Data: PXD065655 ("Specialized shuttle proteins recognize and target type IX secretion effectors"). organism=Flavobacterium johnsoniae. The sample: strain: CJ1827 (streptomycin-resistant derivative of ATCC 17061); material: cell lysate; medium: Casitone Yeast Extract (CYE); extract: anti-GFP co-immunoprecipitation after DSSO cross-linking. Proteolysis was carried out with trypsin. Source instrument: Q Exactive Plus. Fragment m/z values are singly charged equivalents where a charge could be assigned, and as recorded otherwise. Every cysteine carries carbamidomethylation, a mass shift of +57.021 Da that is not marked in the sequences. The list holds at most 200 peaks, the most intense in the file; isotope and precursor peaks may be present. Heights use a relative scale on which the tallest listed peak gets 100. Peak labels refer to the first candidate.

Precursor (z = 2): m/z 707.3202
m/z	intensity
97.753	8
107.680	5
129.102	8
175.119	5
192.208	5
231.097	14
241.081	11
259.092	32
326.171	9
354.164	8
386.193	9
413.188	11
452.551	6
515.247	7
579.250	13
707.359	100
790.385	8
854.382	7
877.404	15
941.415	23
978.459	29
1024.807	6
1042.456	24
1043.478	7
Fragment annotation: 175.119 y1 +R, 579.250 y4 +QEM[Oxidation], 354.164 y5^2+ +Q, 854.382 y6 +F, 941.415 y7 +S, 1042.456 y8 +T, 259.092 b2 +EE, 790.385 y6-CH4SO, 978.459 y8-CH4SO, 241.081 b2-H2O, 231.097 a2
Top hit: EEITSFQQEM[Oxidation]R
Conf.: 99%
Elemental formula: C58H92N16O23S
Calculated monoisotopic mass: 1412.6242 Da
Mass error: +1.2 ppm
Share of listed intensity explained: 47%
Bond coverage: 7 of 10
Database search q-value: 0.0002
Protein match: Dienelactone hydrolase (SAMN05444388_102189, A0A1M5IP00)
Protein's organism: Flavobacterium johnsoniae
Precursor neutral mass: 1412.626 Da
Residues the ladder does not order: Q8-M10